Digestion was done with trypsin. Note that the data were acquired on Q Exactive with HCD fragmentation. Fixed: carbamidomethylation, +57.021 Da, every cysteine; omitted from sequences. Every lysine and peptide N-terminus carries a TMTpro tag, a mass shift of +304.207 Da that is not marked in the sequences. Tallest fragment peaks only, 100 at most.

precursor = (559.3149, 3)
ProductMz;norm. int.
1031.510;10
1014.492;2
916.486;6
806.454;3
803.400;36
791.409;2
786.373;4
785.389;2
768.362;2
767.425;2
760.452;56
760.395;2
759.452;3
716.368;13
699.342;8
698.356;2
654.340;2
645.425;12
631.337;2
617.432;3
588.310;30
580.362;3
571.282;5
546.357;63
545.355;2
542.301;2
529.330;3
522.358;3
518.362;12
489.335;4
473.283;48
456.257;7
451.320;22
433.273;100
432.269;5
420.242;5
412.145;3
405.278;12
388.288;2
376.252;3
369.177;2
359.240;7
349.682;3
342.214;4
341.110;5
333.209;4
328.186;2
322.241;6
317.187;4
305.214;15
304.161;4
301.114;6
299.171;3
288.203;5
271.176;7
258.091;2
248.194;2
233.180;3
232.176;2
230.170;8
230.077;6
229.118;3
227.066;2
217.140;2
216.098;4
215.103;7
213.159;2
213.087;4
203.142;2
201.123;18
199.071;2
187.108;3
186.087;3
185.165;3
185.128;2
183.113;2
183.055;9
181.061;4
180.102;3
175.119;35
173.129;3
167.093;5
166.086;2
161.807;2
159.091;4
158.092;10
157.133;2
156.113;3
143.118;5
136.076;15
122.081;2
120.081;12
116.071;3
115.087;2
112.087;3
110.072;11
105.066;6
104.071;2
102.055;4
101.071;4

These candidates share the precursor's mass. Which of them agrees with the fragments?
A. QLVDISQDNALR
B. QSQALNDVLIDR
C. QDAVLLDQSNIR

A

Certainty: 99%
Fragment matches:
* 101.071 = Q immonium
* 112.087 = R-17 immonium
* 157.133 = int(AL-28)
* 158.092 = y1-17
* 173.129 = int(IS-28)
* 175.119 = y1
* 183.113 = int(IS-18)
* 185.128 = int(AL)
* 185.165 = int(LV-28)
* 186.087 = int(NA)
* 187.108 = int(VD-28)
* 201.123 = int(IS)
* 213.159 = int(LV)
* 215.103 = int(VD)
* 216.098 = int(SQ)
* 229.118 = int(DI)
* 230.077 = int(DN)
* 271.176 = y2-17
* 288.203 = y2
* 299.171 = int(NAL)
* 301.114 = int(DNA)
* 305.214 = intact tag
* 328.186 = int(LVD)
* 342.214 = y3-17
* 349.682 = y6-18(2+)
* 359.240 = y3
* 405.278 = a1
* 433.273 = b1
* 456.257 = y4-17
* 473.283 = y4
* 518.362 = a2
* 529.330 = b2-17
* 546.357 = b2
* 571.282 = y5-17
* 588.310 = y5
* 617.432 = a3
* 645.425 = b3
* 698.356 = y6-18
* 699.342 = y6-17
* 716.368 = y6
* 760.452 = b4
* 785.389 = y7-18
* 786.373 = y7-17
* 803.400 = y7
* 916.486 = y8
* 1014.492 = y9-17
* 1031.510 = y9